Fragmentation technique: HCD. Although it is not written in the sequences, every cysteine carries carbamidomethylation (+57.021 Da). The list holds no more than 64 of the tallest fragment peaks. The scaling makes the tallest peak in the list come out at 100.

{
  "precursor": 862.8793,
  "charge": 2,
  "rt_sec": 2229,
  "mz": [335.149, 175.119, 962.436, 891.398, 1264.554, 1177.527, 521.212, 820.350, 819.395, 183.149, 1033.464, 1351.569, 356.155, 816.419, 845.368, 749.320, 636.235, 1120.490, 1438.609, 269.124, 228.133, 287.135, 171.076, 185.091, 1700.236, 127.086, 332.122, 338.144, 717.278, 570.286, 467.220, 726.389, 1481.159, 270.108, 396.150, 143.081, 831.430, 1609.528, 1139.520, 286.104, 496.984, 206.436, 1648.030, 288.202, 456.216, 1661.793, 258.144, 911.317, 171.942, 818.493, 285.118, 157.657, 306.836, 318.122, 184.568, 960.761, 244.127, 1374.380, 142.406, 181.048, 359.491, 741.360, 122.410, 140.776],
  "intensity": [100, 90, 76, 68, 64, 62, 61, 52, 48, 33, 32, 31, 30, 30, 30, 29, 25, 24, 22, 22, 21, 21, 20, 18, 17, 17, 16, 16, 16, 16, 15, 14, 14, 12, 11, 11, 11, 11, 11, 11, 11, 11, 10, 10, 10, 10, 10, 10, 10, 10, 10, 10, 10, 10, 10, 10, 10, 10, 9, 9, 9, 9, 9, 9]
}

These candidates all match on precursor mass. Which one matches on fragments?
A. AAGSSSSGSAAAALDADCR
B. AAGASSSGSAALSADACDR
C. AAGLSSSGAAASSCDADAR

Candidate A: AAGSSSSGSAAAALDADCR.

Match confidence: high, 99%
Peak identities:
ion	m/z
y1	175.12
y2	335.15
y4	521.21
y5	636.24
y6	749.32
y7	820.35
y8	891.40
y9	962.44
y10	1033.46
y11	1120.49
y12	1177.53
y13	1264.55
y14	1351.57
y15	1438.61
b2	143.08
b4	287.14
y2-NH3	318.12
b4-H2O	269.12
b5-H2O	356.16